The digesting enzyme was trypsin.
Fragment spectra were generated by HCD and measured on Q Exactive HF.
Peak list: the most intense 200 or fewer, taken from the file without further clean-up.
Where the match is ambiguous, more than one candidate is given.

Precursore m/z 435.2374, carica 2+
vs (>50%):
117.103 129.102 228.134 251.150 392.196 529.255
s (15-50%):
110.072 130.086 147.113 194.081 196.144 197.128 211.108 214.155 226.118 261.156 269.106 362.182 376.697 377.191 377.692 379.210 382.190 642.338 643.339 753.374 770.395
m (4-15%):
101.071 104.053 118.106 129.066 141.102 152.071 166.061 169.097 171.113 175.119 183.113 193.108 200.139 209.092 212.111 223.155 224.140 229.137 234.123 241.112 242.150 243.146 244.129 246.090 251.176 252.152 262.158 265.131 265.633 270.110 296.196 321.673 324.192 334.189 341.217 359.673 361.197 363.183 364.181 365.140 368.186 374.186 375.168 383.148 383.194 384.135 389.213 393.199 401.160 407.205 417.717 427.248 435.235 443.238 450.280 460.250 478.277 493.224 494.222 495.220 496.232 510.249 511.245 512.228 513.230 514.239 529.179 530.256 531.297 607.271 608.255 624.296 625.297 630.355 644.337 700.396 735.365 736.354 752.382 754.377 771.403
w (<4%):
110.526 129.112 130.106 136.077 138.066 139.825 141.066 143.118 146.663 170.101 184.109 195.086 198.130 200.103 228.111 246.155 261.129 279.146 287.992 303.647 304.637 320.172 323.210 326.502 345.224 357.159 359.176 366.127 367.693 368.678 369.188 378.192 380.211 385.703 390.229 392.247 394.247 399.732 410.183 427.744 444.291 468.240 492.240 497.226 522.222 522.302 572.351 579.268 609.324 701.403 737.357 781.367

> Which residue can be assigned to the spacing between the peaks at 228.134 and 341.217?
Measured gap 113.083 versus residue mass 113.084: a match to leucine or isoleucine (L/I).

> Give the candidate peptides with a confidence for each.
VQIHMNK
How sure: 0.99

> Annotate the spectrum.
147.113 y1 +K; 261.156 y2 +N; 392.196 y3 +M; 529.255 y4 +H; 265.131 y4 2+; 642.338 y5 +I; 321.673 y5 2+; 770.395 y6 +Q; 385.703 y6 2+; 228.134 b2 +VQ; 341.217 b3 +I; 478.277 b4 +H; 362.182 b6 2+ +MN; 129.102 y1-H2O; 130.086 y1-NH3; 243.146 y2-H2O; 244.129 y2-NH3; 374.186 y3-H2O; 375.168 y3-NH3; 511.245 y4-H2O; 512.228 y4-NH3; 753.374 y6-NH3; 377.191 y6-NH3 2+; 211.108 b2-NH3; 323.210 b3-H2O; 324.192 b3-NH3; 200.139 a2; 450.280 a4; 435.235 prec 2+; 214.155 QI-CO internal; 223.155 IH-CO internal; 241.112 HM-CO internal; 242.150 QI internal; 246.090 MN internal; 251.150 IH internal; 269.106 HM internal; 379.210 QIH internal; 382.190 IHM internal; 383.148 HMN internal; 496.232 IHMN internal; 510.249 QIHM internal; 101.071 Q immonium; 104.053 M immonium; 110.072 H immonium; 130.106 y1-H2O 13C; 212.111 b2-NH3 13C; 229.137 b2 13C; 252.152 IH internal 13C; 262.158 y2 13C; 265.633 y4 2+ 13C; 270.110 HM internal 13C; 377.692 y6-NH3 2+ 13C; 378.192 y6-NH3 2+ 13C2; 380.211 QIH internal 13C; 383.194 IHM internal 13C; 393.199 y3 13C; 513.230 y4-NH3 13C; 530.256 y4 13C; 643.339 y5 13C; 644.337 y5 13C2; 754.377 y6-NH3 13C; 771.403 y6 13C

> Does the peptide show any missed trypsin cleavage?
Missed cleavages: none.